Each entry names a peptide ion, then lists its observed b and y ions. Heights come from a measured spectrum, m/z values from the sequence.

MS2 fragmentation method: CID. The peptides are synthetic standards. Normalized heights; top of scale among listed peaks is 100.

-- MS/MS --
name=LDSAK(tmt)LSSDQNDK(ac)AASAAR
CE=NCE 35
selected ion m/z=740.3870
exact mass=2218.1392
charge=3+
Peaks
{229.1183, 7} "b2", {246.1561, 7} "y2", {273.6534, 7} "y6^2", {316.1503, 4} "b3", {317.1932, 16} "y3", {358.7061, 15} "y7^2", {372.7263, 9} "b5^2", {387.1874, 6} "b4"
{404.2252, 52} "y4", {416.2196, 14} "y8^2", {429.2683, 17} "b6^2", {472.7843, 18} "b7^2", {473.2411, 52} "y9^2", {475.2623, 64} "y5", {516.3004, 23} "b8^2", {537.2703, 17} "y10^2"
{546.2994, 100} "y6", {573.8138, 36} "b9^2", {594.7838, 21} "y11^2", {637.8431, 46} "b10^2", {638.2998, 41} "y12^2", {681.8159, 29} "y13^2", {694.8646, 48} "b11^2", {716.4050, 78} "y7"
{744.4453, 18} "b5", {752.3781, 10} "b12^2", {831.4319, 49} "y8", {837.4308, 22} "b13^2", {857.5294, 33} "b6", {872.9494, 36} "b14^2", {908.4680, 32} "b15^2", {916.9868, 23} "y15^2"
{944.5614, 25} "b7", {945.4749, 46} "y9", {951.9839, 16} "b16^2", {987.5025, 17} "b17^2", {996.0214, 31} "y17^2", {1023.0211, 36} "b18^2", {1031.5934, 87} "b8", {1053.5349, 4} "y18^2"
{1073.5334, 17} "y10", {1146.6204, 21} "b9", {1188.5603, 15} "y11", {1274.6790, 8} "b10", {1275.5924, 25} "y12", {1362.6244, 15} "y13", {1388.7219, 1} "b11", {1475.7085, 1} "y14"

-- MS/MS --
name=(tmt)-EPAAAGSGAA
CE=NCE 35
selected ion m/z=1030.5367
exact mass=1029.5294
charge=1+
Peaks
{359.2128, 35} "b1", {433.2041, 2} "y6", {456.2656, 5} "b2", {504.2412, 5} "y7", {527.3027, 33} "b3", {598.3398, 66} "b4", {669.3769, 82} "b5", {672.3311, 67} "y9"
{726.3984, 33} "b6", {813.4304, 42} "b7", {870.4518, 48} "b8", {941.4890, 100} "b9"

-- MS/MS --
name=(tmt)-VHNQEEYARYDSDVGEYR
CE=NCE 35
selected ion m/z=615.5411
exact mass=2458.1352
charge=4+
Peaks
{234.1161, 5} "y3^2", {262.6268, 1} "y4^2", {290.6739, 23} "b3^2", {312.1610, 4} "y5^2", {329.2386, 15} "b1", {338.1823, 50} "y2", {354.7032, 46} "b4^2", {369.6745, 2} "y6^2"
{413.1905, 3} "y7^2", {419.2245, 19} "b5^2", {444.2056, 4} "y11^3", {452.9001, 7} "b9^3", {466.2975, 45} "b2", {467.2249, 22} "y3", {483.7458, 25} "b6^2", {498.5600, 5} "y12^3"
{507.2545, 5} "b10^3", {524.2463, 42} "y4", {541.5742, 7} "y13^3", {545.5969, 34} "b11^3", {552.2357, 10} "y9^2", {565.2774, 12} "b7^2", {574.6075, 13} "b12^3", {580.3405, 42} "b3"
{584.5884, 22} "y14^3", {600.7960, 33} "b8^2", {623.3148, 27} "y5", {627.2746, 1} "y15^3", {630.2862, 4} "y10^2", {645.9727, 10} "b14^3", {665.8047, 34} "y11^2", {678.8466, 8} "b9^2"
{708.3990, 28} "b4", {710.9752, 4} "y17^3", {738.3417, 16} "y6", {747.3364, 59} "y12^2", {760.3782, 3} "b10^2", {762.3484, 7} "b17^3", {811.8577, 79} "y13^2", {817.8917, 5} "b11^2"
{825.3737, 19} "y7", {837.4417, 6} "b5", {861.4077, 1} "b12^2", {876.3790, 100} "y14^2", {918.9211, 57} "b13^2", {940.4007, 17} "y8", {966.4843, 3} "b6", {968.4554, 10} "b14^2"
{997.4297, 16} "y16^2", {1061.4874, 2} "b16^2", {1103.4640, 2} "y9", {1129.5476, 3} "b7"

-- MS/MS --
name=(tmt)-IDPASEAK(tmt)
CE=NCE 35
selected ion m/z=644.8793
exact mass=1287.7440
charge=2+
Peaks
{343.2543, 9} "b1", {376.2757, 6} "y1", {447.3128, 12} "y2", {458.2812, 89} "b2", {473.7558, 1} "y7^2", {555.3340, 2} "b3", {576.3555, 2} "y3", {626.3711, 5} "b4"
{663.3875, 4} "y4", {713.4031, 1} "b5", {734.4246, 2} "y5", {831.4774, 100} "y6", {842.4457, 8} "b6", {913.4828, 3} "b7", {946.5043, 11} "y7"